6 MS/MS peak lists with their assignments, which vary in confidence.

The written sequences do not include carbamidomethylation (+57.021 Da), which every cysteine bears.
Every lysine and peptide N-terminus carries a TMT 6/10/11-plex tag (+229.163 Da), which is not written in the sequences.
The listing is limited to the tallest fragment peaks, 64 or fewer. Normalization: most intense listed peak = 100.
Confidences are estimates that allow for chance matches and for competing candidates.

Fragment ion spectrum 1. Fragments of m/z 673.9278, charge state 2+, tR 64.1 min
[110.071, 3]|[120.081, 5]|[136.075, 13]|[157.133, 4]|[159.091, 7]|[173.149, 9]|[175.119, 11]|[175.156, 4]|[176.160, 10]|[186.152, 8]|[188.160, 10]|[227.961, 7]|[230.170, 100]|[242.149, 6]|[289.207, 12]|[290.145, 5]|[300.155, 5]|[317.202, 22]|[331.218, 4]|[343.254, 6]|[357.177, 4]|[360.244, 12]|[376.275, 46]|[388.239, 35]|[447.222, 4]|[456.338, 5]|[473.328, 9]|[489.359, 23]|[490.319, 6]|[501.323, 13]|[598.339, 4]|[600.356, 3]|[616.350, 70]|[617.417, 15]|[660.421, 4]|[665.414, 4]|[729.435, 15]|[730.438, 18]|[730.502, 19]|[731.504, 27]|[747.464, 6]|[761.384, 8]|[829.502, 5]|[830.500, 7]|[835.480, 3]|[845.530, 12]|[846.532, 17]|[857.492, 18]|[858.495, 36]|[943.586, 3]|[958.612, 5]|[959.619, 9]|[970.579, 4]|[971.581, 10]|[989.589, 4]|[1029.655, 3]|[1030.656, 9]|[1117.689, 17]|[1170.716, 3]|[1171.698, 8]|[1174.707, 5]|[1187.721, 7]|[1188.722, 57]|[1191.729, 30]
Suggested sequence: SAIDLQLK isolated at M+1 (confidence 90%)
Modifications: only the fixed ones; Formula: C55[13C]8H110N12[15N]2O17; Calculated mass: 1344.8382 Da; Cleavages seen: 7 of 7; Residues whose order the peaks leave open: none
Assignments:
tag ion	230.170
b4	616.350
y1	376.275
b6 M+1	858.495
b2	388.239
y4 M+1	731.504
y2	489.359
b1	317.202
y4	730.502
b6	857.492
b5 M+1	730.438
y5 M+1	846.532
b5	729.435
y3	617.417
b3	501.323
y5	845.530
a2	360.244
a1	289.207
b7 M+1	971.581
y7 M+1	1030.656
y6 M+1	959.619
a3	473.328
a6 M+1	830.500
y6	958.612
a6	829.502
internal-AID	300.155
internal-DLQ	357.177
b7	970.579
b4-H2O	598.339
y7	1029.655

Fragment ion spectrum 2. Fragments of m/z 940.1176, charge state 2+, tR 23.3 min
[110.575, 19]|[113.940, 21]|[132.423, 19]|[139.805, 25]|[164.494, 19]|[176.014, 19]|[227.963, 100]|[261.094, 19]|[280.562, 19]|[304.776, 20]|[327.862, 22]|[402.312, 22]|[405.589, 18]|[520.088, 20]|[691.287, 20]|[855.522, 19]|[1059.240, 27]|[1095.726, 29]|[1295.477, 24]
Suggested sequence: none found

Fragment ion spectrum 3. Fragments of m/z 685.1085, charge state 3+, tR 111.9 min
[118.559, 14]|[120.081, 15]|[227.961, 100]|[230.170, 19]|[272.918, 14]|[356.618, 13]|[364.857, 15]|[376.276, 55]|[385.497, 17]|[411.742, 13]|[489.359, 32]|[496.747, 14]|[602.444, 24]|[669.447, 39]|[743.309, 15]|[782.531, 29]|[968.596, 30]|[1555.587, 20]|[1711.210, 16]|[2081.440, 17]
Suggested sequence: QVLVIGEIIQELLK (confidence 90%)
Modifications: only the fixed ones; Formula: C90[13C]8H171N19[15N]2O25; Calculated mass: 2052.2964 Da; Cleavages seen: 6 of 13; Protein match: Elongator complex protein 3 (Elp3, Q9VQZ6); Residues whose order the peaks leave open: Q1-V4, G6-E7, I8-E11
Assignments:
y1	376.276
b4	669.447
y2	489.359
b7	968.596
b5	782.531
y3	602.444
tag ion	230.170

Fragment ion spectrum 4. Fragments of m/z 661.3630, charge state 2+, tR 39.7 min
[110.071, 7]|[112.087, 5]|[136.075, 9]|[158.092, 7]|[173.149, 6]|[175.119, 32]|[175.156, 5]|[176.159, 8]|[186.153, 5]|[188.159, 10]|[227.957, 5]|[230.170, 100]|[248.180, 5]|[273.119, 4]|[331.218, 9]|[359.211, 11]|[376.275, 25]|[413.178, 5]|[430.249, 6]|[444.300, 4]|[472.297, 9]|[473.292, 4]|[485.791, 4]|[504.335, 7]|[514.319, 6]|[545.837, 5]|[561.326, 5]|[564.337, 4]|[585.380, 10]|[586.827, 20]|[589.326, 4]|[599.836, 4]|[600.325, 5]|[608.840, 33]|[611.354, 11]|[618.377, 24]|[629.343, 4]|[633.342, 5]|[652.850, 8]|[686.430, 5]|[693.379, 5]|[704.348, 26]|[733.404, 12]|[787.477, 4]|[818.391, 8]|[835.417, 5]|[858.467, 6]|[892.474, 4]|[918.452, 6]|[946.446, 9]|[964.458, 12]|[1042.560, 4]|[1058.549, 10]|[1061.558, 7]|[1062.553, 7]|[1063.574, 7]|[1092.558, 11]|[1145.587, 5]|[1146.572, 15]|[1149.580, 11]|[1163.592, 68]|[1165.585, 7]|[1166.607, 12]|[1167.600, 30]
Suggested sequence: EAAQFQRSR (confidence 45%); anything else (confidence 55%)
Assignments:
tag ion	230.170
y1	175.119
b1	359.211
a1	331.218
p-NH3(2+)	652.850
y1-NH3	158.092
b2	430.249
y5	693.379
imm(R-NH3)	112.087
a3	473.292
y7	892.474
b7-H2O	1042.560
b4	629.343

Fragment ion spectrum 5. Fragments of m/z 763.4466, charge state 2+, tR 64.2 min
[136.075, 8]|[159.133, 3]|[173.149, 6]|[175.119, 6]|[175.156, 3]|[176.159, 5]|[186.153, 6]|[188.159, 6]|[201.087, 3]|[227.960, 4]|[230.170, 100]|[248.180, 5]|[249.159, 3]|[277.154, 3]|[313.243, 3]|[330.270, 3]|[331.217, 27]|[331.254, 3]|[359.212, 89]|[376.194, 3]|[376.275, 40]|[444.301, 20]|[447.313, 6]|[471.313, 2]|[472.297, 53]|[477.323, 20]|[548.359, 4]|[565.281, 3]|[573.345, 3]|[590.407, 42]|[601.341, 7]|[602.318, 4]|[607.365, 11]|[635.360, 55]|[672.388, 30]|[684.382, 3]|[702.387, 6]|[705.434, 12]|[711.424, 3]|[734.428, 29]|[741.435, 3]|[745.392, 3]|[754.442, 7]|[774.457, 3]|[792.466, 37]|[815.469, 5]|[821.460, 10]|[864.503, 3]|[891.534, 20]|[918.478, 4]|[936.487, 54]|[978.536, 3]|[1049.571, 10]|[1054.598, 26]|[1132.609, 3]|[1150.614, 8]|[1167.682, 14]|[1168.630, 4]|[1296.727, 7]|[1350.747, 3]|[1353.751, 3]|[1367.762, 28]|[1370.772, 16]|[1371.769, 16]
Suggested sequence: EIYVSDLTK (confidence 99%)
Modifications: only the fixed ones; Formula: C64[13C]8H118N12[15N]2O21; Calculated mass: 1524.8805 Da; Cleavages seen: 8 of 8; Residues whose order the peaks leave open: none
Assignments:
tag ion	230.170
b1	359.212
b3	635.360
b6	936.487
b2	472.297
y3	590.407
y1	376.275
y5	792.466
b4	734.428
a1	331.217
y7	1054.598
y2	477.323
y6	891.534
a2	444.301
y8	1167.682
y4	705.434
a3	607.365
b5	821.460
b7	1049.571
imm(Y)	136.075
b8	1150.614
p-H2O(2+)	754.442
b6-H2O	918.478
internal-IY-CO	249.159
internal-IY	277.154
b8-H2O	1132.609
y5-H2O	774.457

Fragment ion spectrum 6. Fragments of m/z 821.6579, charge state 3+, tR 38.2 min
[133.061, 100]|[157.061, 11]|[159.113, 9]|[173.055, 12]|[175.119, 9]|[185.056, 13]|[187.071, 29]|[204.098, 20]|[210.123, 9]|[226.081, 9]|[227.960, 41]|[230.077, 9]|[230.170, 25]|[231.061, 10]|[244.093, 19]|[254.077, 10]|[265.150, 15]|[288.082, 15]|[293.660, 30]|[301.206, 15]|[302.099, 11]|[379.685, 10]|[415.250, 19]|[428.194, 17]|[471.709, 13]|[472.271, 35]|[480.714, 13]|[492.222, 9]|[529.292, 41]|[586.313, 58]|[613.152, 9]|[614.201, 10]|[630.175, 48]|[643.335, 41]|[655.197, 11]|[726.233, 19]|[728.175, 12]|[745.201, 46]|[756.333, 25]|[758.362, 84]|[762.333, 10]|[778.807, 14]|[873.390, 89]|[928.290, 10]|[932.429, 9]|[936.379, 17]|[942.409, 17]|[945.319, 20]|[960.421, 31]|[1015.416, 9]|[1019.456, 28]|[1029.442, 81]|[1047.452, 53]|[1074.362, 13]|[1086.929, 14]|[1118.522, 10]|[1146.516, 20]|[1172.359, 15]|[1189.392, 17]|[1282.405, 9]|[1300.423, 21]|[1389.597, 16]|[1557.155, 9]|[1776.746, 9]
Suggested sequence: unassigned

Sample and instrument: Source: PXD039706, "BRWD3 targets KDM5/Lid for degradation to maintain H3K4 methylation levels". Sample species: Drosophila melanogaster. Sample conditions: material: embryos; time: 18-24 h after egg laying; extract: anti-HA immunoprecipitation; mixed conditions: BRWD3-HA IP and Oregon-R control IP, 3 replicates each. Protein digestion was performed with trypsin. Fragmentation was carried out by HCD, with Orbitrap Fusion as the instrument.